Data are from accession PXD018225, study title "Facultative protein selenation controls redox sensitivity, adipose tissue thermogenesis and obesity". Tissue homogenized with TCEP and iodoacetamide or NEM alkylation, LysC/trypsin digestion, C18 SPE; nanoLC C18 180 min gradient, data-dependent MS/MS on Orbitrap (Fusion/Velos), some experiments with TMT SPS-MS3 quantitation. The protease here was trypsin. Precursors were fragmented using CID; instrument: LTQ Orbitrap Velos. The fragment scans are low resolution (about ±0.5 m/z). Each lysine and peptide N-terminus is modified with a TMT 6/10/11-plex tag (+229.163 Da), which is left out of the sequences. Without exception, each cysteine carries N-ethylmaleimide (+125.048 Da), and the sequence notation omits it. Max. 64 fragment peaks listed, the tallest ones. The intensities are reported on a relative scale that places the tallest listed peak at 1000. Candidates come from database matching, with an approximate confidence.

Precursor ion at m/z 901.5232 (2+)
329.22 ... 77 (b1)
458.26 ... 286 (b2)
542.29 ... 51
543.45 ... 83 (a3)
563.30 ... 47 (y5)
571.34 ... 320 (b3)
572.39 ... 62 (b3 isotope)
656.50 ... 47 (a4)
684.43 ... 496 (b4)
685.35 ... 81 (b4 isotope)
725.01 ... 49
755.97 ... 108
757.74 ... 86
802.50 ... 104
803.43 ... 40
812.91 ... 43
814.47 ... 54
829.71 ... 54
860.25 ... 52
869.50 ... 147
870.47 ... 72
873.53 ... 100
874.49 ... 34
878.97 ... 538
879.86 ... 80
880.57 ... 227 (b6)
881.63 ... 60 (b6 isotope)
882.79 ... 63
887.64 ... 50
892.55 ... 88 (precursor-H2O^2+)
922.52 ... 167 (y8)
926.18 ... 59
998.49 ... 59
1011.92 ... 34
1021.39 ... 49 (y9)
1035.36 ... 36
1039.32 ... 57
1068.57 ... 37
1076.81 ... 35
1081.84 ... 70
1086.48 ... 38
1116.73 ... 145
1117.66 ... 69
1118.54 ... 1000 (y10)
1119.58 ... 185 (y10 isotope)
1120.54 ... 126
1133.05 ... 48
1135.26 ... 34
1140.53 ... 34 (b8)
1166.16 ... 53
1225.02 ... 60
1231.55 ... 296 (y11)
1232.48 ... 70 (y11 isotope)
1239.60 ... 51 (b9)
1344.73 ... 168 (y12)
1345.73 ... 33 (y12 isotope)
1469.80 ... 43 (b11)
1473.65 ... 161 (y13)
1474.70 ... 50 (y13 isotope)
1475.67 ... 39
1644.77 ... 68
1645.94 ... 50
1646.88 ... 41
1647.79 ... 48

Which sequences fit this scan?
  VEILPVPYVTEASR [0.99]

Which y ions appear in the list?
y5, y8, y9, y10, y11, y12 and y13.

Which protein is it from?
Chondroitin sulfate synthase 2 (Chpf, Q6IQX7), residues 494 to 507.